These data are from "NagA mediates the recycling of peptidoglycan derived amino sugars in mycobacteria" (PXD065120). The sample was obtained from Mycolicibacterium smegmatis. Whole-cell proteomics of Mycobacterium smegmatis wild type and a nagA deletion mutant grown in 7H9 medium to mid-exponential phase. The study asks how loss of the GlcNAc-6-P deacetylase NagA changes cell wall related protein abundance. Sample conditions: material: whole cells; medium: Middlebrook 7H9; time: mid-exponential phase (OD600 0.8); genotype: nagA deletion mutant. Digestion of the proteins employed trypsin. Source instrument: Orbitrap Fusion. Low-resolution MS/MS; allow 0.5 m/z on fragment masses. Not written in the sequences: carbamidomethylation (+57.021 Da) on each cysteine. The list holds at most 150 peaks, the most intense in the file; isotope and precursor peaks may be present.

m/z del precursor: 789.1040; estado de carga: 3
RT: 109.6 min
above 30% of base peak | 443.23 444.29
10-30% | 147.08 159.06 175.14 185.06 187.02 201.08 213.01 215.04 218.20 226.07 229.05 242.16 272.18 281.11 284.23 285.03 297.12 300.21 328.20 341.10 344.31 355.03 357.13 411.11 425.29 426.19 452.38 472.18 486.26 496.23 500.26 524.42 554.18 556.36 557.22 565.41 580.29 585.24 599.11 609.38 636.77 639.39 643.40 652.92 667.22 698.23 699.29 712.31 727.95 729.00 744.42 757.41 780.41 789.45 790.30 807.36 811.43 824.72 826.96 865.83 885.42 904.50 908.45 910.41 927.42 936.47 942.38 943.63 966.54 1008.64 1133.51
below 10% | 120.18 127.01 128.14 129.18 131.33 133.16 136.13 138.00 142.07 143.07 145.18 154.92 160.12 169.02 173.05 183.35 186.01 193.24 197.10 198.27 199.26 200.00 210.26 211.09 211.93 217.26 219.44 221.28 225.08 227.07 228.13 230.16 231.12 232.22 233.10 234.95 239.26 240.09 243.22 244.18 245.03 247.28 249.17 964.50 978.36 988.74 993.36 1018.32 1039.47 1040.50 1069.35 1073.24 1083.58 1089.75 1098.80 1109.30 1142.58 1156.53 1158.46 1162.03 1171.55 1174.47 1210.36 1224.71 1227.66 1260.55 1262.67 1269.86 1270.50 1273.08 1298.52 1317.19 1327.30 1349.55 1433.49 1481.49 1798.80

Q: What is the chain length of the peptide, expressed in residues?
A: Length: 23 residues.

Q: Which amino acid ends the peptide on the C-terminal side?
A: Lysine, written K.

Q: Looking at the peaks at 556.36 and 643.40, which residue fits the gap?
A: The peaks are 87.04 apart, matching serine (S) with residue mass 87.03.

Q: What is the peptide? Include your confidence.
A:
#1 AAVDEVLLVLDATIGQNSLPQAK: firm

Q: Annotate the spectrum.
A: b2 at 143.07 | y1 at 147.08 | y2-17 at 201.08 | y2 at 218.20 | b3 at 242.16 | y3-18 at 328.20 | b4 at 357.13 | y4-17 at 426.19 | y4 at 443.23 | y4 M+1 at 444.29 | b5 at 486.26 | y5 at 556.36 | b6 at 585.24 | y6 at 643.40 | b7 at 698.23 | b14^2+ at 712.31 | y7 at 757.41 | b8 at 811.43 | y8 at 885.42 | b9 at 910.41 | y9 at 942.38 | y11 at 1156.53 | y12 at 1227.66

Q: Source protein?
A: Signal recognition particle receptor FtsY (ftsY, I7G6I1), residues 412 to 434.

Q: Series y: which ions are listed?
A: y1, y2, y4, y5, y6, y7, y8, y9, y11 and y12.

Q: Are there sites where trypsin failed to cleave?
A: Missed cleavages: none.

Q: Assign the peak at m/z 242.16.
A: The ion b3 accounts for m/z 242.16: the first 3 residues (AAV), charge 1+.